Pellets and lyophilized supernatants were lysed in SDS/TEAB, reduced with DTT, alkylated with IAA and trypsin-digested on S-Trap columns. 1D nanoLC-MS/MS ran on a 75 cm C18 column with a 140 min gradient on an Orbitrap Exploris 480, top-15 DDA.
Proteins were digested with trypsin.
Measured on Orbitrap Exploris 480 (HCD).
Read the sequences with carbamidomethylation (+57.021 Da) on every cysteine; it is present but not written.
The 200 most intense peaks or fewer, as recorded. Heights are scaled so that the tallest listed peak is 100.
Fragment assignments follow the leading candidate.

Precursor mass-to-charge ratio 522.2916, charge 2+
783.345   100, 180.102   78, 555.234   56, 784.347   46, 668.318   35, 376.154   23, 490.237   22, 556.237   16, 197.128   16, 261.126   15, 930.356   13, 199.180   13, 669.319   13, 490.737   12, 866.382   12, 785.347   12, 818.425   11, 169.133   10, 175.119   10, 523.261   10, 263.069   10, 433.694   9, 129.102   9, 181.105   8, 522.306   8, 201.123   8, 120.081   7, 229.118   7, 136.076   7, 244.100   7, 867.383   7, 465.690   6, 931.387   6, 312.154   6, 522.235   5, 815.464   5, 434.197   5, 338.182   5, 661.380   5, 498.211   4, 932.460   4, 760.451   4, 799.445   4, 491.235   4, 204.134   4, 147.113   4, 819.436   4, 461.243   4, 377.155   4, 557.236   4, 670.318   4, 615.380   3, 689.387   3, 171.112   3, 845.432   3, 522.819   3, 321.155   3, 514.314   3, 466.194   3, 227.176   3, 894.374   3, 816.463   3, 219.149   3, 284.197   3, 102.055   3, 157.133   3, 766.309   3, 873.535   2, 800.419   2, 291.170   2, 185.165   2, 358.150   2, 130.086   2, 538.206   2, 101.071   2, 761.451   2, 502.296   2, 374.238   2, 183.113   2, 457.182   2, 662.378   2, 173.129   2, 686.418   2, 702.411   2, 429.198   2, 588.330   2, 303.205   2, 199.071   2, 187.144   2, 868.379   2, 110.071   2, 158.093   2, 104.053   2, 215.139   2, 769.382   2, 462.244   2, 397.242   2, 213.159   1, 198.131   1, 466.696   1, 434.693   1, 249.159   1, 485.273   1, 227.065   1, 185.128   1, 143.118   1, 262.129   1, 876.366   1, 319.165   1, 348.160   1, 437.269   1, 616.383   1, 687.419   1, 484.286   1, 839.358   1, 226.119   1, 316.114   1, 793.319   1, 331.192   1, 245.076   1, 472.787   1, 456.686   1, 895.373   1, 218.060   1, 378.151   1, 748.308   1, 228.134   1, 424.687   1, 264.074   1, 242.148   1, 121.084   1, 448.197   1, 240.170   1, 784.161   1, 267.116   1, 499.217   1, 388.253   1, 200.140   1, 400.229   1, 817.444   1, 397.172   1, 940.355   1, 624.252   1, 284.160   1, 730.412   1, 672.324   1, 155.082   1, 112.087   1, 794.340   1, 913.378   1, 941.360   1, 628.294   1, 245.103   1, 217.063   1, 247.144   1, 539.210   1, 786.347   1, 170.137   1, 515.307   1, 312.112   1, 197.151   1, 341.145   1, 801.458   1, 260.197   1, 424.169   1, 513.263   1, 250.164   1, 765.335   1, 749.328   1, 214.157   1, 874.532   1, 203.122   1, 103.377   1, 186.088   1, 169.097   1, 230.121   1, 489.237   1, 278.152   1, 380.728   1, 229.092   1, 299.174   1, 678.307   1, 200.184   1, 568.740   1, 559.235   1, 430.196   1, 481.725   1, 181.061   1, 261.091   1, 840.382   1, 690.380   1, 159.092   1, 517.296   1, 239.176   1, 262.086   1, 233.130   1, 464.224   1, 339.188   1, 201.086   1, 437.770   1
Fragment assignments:
* 147.113 = y1+
* 204.134 = y2+
* 303.205 = y3+
* 374.238 = y4+
* 502.296 = y5+
* 615.380 = y6+
* 686.418 = y7+
* 815.464 = y8+
* 229.118 = b2+
* 429.198 = b4+
* 129.102 = y1-H2O+
* 130.086 = y1-NH3+
* 485.273 = y5-NH3+
* 201.123 = a2+
* 101.071 = imm. Q
* 102.055 = imm. E
* 230.121 = b2+ iso1
* 616.383 = y6+ iso1
* 687.419 = y7+ iso1
* 816.463 = y8+ iso1
Peptide call: LDEAIQAVGK
Probability: 0.90
Mods: none
Matched intensity: 7%
Cleavages seen: 8 of 9
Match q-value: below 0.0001
Measured neutral mass: 1042.569 Da
Apparently also in the isolation window: LM(ox)DIGCYR [z=2] - y1+ 175.119, b2+ 261.126, y2+ 338.182, b3+ 376.154, b4+ 489.237, y3+ 498.211, y4+ 555.234, y5+ 668.318, y6+ 783.345